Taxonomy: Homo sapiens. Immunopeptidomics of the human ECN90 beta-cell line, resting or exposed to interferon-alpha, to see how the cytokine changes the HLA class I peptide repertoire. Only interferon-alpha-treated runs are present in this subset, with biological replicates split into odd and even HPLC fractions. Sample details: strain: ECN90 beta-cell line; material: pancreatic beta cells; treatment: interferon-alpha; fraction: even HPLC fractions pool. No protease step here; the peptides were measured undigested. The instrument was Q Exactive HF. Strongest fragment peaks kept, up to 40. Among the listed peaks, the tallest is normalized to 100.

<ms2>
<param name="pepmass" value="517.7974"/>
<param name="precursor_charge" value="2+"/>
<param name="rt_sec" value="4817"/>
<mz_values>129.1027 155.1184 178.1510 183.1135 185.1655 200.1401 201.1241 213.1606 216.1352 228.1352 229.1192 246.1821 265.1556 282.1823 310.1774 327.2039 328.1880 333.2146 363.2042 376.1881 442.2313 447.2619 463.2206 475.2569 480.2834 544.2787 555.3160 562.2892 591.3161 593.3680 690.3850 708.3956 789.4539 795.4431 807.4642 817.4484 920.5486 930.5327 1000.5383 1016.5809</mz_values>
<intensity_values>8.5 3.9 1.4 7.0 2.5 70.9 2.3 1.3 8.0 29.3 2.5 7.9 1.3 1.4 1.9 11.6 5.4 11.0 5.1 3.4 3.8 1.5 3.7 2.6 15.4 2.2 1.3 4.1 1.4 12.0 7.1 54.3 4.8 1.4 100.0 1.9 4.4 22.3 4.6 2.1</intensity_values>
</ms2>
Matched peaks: 185.17 (int. LV-CO) | 200.14 (a2) | 201.12 (int. DI-CO) | 213.16 (int. LV) | 216.14 (int. SK) | 228.14 (b2) | 229.12 (int. DI) | 246.18 (y2) | 310.18 (b3-NH3) | 327.20 (b3) | 328.19 (int. LVD) | 333.21 (y3) | 363.20 (int. FSK) | 376.19 (int. DIF) | 442.23 (b4) | 463.22 (int. DIFS) | 475.26 (int. VDIF) | 480.28 (y4) | 555.32 (b5) | 593.37 (y5) | 690.39 (y6-H2O) | 708.40 (y6) | 789.45 (y7-H2O) | 807.46 (y7) | 920.55 (y8)
Putative peptide: NLVDIFSKV, 0.99
Modified residues: none | Error: -0.5 ppm | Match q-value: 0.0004 | Source protein: Fibroblast growth factor 14 (FGF14, Q92915) | Location: 43-51 | Species: Homo sapiens